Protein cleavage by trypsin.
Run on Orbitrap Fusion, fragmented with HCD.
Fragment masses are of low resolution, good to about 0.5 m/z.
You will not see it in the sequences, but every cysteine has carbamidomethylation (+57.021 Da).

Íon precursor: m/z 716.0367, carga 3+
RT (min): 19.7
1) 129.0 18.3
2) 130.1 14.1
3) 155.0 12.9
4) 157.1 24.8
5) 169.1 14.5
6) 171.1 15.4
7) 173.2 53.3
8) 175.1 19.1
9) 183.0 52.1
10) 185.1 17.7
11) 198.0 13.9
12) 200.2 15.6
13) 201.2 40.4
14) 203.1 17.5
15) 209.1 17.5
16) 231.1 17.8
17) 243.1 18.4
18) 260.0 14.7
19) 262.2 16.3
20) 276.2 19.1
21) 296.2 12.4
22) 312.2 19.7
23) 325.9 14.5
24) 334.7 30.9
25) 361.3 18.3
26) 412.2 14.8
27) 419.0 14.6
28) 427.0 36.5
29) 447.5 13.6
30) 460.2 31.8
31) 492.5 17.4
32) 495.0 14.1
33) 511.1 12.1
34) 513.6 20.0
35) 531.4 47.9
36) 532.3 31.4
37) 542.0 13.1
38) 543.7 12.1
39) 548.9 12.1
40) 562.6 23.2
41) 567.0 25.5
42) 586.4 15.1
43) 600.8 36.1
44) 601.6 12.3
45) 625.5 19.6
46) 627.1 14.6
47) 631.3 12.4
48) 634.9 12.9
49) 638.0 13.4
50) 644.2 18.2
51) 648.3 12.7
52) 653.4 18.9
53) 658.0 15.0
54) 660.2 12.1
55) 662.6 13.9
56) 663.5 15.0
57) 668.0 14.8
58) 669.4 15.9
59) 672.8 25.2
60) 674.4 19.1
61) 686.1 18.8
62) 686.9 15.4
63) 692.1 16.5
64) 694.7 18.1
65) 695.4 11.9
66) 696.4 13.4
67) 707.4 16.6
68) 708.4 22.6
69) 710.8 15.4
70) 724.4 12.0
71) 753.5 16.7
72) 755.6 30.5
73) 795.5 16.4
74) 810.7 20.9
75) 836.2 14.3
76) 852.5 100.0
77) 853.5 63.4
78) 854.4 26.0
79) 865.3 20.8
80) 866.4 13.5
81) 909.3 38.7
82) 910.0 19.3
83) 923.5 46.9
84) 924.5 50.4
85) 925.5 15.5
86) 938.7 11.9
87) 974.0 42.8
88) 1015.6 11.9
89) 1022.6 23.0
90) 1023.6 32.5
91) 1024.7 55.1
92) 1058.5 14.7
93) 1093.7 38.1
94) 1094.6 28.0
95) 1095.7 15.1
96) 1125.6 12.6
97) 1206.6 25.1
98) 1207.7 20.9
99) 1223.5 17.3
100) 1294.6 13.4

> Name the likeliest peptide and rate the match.
  VTEAQNCHLAVAPSHAVVSR 0.99

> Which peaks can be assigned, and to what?
- 173.2: a2
- 175.1: y1
- 201.2: b2
- 262.2: y2
- 312.2: b3-H2O
- 334.7: y6^2+
- 361.3: y3
- 427.0: y8^2+
- 460.2: y4
- 531.4: y5
- 696.4: b13^2+
- 755.6: y7
- 852.5: y8
- 853.5: y8 isotope
- 909.3: y17^2+
- 923.5: y9
- 1022.6: y10
- 1093.7: y11
- 1094.6: y11 isotope
- 1206.6: y12 or b11-NH3
- 1223.5: b11
- 1294.6: b12

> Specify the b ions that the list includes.
b2, b11, b12 and b13.